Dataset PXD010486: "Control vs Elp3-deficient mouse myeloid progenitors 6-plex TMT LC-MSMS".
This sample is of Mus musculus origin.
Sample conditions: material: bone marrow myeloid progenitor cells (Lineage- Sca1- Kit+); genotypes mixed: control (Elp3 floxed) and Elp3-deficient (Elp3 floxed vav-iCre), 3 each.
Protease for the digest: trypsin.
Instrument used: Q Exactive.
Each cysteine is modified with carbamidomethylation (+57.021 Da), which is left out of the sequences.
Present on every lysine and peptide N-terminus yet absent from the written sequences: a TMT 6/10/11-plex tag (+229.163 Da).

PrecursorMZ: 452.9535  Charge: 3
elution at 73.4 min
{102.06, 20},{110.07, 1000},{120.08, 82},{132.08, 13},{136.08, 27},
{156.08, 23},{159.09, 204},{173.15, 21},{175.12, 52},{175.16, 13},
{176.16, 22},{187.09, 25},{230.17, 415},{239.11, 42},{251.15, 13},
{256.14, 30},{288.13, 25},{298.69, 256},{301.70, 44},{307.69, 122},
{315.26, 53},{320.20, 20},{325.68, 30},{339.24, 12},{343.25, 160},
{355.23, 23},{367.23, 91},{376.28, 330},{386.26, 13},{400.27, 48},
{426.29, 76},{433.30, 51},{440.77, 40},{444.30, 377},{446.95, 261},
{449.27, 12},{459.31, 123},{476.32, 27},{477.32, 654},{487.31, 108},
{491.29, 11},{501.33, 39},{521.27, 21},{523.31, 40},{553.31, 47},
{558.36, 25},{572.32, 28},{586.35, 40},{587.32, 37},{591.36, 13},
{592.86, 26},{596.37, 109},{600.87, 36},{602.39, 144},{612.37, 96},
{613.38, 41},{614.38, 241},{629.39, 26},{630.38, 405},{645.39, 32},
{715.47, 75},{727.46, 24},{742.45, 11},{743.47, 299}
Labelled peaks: 376.28: y1; 477.32: y2; 614.38: y3; 307.69: y3 2+; 727.46: y4; 343.25: b1; 444.30: b2; 630.38: b3; 743.47: b4; 440.77: b5 2+; 491.29: b6 2+; 459.31: y2-H2O; 596.37: y3-H2O; 298.69: y3-H2O 2+; 355.23: y4-H2O 2+; 426.29: b2-H2O; 612.37: b3-H2O; 315.26: a1; 602.39: a3; 715.47: a4; 446.95: parent-H2O 3+; 239.11: internal-HT; 251.15: internal-LH; 288.13: internal-TW; 110.07: immonium H; 159.09: immonium W; 230.17: tag ion
Plausible peptides:
  ITWLHTK (0.99)
Mods: only the fixed ones; Molecular formula: C59[13C]8H107N13[15N]2O14; Error: +4.1 ppm